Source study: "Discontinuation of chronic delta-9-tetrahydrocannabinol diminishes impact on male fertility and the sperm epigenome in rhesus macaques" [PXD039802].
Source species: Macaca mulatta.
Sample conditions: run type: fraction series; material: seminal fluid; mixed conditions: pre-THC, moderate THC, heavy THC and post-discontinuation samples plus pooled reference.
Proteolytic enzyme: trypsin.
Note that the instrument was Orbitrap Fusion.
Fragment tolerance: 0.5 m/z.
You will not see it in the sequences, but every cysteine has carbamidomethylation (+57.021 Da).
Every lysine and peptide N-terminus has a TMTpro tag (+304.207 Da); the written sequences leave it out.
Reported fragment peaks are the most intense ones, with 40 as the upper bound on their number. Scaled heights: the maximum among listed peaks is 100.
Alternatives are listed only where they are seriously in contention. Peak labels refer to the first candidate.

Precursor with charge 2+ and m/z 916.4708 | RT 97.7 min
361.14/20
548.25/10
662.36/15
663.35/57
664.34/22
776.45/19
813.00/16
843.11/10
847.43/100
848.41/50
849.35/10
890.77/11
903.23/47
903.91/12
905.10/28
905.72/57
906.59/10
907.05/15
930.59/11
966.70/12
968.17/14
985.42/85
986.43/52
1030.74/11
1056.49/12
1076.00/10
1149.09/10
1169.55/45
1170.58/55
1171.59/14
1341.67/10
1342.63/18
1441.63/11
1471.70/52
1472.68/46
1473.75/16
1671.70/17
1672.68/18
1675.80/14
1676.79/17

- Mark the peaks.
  [(361.14, "y2 +WR"), (662.36, "y4 +WD"), (985.42, "y7 +PPE"), (1056.49, "y8 +A"), (1169.55, "y9 +L"), (1341.67, "y11 +GD"), (548.25, "b3 +SVG"), (663.35, "b4 +D"), (776.45, "b5 +L"), (847.43, "b6 +A"), (1170.58, "b9 +PPE"), (1471.70, "b11 +WD"), (664.34, "b4 iso1"), (848.41, "b6 iso1"), (986.43, "y7 iso1"), (1171.59, "b9 iso1"), (1472.68, "b11 iso1")]

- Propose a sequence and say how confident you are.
  1. SVGDLAPPEWDWR 0.99

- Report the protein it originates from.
  Cathepsin F (EGK_05961, G7NC50), residues 266 to 278; the same sequence is also encoded elsewhere (other genes: 1).

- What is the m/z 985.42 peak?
  Assignment for m/z 985.42: y7, i.e. the last 7 residues (PPEWDWR), charge 1+.